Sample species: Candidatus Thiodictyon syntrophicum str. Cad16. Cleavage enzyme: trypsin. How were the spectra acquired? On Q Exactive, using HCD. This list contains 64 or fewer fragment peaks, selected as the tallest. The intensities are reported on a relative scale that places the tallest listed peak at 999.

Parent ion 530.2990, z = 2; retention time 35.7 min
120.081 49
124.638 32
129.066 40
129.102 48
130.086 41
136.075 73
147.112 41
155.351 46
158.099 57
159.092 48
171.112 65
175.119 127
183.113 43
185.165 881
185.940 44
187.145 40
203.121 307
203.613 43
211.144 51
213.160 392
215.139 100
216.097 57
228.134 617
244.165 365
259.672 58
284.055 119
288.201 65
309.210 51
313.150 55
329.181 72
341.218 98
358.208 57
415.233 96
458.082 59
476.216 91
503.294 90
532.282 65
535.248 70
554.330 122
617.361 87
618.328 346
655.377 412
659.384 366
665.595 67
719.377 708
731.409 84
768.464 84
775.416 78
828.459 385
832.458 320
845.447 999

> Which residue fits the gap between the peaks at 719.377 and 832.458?
The peaks are 113.081 apart, matching leucine or isoleucine (L/I) with residue mass 113.084.

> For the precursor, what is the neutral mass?
Take the m/z, subtract 1.00728, multiply what remains by 2, and you get 1058.583 Da.

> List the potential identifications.
AGVITGGM[Oxidation]LPK, high

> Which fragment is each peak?
147.11: y1, 244.17: y2, 618.33: y6, 719.38: y7, 832.46: y8, 129.07: b2, 228.13: b3, 341.22: b4, 129.10: y1-H2O, 130.09: y1-NH3, 554.33: y6-CH4SO, 655.38: y7-CH4SO, 768.46: y8-CH4SO, 216.10: int. TGG, 329.18: int. ITGG